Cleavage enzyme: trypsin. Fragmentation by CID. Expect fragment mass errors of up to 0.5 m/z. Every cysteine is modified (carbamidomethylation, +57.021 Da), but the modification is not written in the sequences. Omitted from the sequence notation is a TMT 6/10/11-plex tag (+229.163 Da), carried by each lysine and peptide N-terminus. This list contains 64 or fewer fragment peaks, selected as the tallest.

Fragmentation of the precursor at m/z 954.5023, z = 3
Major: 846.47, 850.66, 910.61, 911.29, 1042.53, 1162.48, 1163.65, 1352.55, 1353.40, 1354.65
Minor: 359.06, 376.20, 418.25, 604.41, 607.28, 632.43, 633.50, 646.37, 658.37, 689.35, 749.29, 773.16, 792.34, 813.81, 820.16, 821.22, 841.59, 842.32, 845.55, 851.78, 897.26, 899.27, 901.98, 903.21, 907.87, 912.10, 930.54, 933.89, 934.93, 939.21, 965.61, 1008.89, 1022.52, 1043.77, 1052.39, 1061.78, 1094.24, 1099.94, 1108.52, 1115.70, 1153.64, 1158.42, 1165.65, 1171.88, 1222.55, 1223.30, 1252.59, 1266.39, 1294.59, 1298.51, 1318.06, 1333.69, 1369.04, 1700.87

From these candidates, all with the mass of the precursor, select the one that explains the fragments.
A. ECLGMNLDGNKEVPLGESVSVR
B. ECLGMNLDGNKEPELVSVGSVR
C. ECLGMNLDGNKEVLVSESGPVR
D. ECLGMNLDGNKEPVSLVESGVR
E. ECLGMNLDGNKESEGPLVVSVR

Answer: D
Matched b and y ions by option: 19 for A, 19 for B, 16 for C, 25 for D and 16 for E.

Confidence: 0.99
Peak assignments: b1+ 359.06 | y4+ 418.25 | a3+ 604.41 | b3+ 632.43 | b3+ isotope 633.50 | y6+ 646.37 | b4+ 689.35 | y8+ 846.47 | y14++ 850.66 | b12++ 910.61 | y10+ 1042.53 | b16-H2O++ or b16-NH3++ 1099.94 | b16++ 1108.52 | y19++ 1115.70 | y11-H2O+ 1153.64 | b17++ 1158.42 | b8+ 1162.48 | b8+ isotope 1163.65 | b18++ 1222.55 | b19++ 1266.39 | b20++ 1294.59 | b10+ 1333.69